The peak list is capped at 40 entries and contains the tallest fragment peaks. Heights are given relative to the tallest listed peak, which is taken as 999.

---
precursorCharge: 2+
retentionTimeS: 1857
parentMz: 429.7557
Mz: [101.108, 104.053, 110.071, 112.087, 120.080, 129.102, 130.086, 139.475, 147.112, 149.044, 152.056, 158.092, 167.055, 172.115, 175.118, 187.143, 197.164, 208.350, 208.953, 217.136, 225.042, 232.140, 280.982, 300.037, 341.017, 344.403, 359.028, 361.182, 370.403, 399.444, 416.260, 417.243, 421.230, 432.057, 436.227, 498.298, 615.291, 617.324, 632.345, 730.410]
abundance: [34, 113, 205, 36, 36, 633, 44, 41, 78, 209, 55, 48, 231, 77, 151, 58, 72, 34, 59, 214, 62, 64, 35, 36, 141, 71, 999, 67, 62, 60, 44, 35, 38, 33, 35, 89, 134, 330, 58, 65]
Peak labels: 175.12 = y1 +R, 417.24 = y3 +IE, 617.32 = y5 +AE, 730.41 = y6 +I, 158.09 = y1-NH3, 101.11 = a1, 112.09 = imm R-NH3
Suggested sequence: KIAEIER
Match probability: 75%
Could also be: -

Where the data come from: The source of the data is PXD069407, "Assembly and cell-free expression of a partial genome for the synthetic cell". Conditions of this sample: material: cell-free expression reaction (PURE system); time: 16 h at 37 °C; extract: tryptic digest. For digestion, trypsin was used. The instrument used was Q Exactive.